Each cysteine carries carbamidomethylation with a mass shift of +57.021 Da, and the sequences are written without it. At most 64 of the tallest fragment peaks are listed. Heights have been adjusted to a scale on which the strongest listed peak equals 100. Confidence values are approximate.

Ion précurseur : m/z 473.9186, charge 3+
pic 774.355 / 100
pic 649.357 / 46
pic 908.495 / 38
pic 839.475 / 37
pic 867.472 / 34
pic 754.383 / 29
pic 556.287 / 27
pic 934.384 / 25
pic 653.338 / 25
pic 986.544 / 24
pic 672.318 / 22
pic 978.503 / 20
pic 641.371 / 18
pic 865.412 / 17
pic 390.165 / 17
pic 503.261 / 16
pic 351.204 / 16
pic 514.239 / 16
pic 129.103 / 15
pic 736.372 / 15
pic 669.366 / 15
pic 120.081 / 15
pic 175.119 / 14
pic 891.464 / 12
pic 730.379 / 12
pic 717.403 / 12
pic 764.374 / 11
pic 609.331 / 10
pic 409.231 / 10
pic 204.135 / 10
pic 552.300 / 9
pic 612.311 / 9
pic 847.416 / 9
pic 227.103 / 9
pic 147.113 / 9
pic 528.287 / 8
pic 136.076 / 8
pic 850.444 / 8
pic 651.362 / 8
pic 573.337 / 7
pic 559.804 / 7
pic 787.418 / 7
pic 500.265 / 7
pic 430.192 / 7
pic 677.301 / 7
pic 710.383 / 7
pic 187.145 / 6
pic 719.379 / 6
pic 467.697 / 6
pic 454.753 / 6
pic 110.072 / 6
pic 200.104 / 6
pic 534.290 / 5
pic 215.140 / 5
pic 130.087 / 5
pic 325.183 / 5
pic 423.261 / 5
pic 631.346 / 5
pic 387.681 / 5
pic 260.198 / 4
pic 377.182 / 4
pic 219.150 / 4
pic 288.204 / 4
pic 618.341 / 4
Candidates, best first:
* LEKEGDVPEYLK (99%)
Molecular formula: C64H102N14O22
Calculated monoisotopic mass: 1418.7293 Da
Precursor error: +3.3 ppm
Matched intensity: 18%
Bond coverage: 7 of 11
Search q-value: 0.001
Peak annotations:
y1	147.113
y2	260.198
y3	423.261
y4	552.300
y5	649.357
y5²⁺	325.183
b4	500.265
b6	672.318
y1-H2O	129.103
y1-NH3	130.087
y4-H2O	534.290
y5-H2O	631.346
b8-H2O	850.444
a2	215.140
Imm-Y	136.076

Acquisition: Species in the dataset: Homo sapiens and Toxoplasma gondii RH. The sample: strain: RH AP2XII-1 mAID / AP2XI-2 mAID; material: infected human foreskin fibroblast cells; genotype: AP2XII-1 and AP2XI-2 conditional double knockdown (auxin-inducible degron); treatment: indole-3-acetic acid (AP2 depletion); time: 48 h; medium: DMEM with 10% fetal bovine serum. Proteins were digested with trypsin. Spectra were acquired on Q Exactive HF.